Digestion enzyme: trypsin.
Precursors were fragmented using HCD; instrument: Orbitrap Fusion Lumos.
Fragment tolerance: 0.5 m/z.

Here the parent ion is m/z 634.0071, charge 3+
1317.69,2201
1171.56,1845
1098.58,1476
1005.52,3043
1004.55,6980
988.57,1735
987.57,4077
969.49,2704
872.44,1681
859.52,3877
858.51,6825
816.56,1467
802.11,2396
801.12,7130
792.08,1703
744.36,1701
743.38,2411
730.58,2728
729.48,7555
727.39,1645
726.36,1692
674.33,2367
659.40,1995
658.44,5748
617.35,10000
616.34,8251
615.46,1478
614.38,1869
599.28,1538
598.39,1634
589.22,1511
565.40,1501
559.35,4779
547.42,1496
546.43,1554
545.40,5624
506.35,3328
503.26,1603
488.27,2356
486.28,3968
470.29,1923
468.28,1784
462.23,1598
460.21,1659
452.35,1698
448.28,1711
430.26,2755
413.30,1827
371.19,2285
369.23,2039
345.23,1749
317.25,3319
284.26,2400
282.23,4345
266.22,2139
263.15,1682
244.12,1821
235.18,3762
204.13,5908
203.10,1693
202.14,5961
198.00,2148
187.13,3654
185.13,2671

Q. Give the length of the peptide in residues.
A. It has 18 residues.

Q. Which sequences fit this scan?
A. VSIPSVSDQEEALDLIGK 90%

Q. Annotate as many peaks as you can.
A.
204.13  y2
317.25  y3
430.26  y4
545.40  y5
658.44  y6
729.48  y7
858.51  y8
987.57  y9
1317.69  y12
801.12  y15++
187.13  b2
1171.56  b11
413.30  y4-NH3
1098.58  y10-NH3
743.38  y14-H2O++
282.23  b3-H2O
565.40  b6-H2O
448.28  b9-H2O++
369.23  a4
546.43  y5 iso1
730.58  y7 iso1
859.52  y8 iso1
988.57  y9 iso1

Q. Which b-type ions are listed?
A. b2 and b11.

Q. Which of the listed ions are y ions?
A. y2, y3, y4, y5, y6, y7, y8, y9, y12 and y15.

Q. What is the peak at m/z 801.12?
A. m/z: 801.12 | Ion: y15++ | Description: the last 15 residues (PSVSDQEEALDLIGK), charge 2+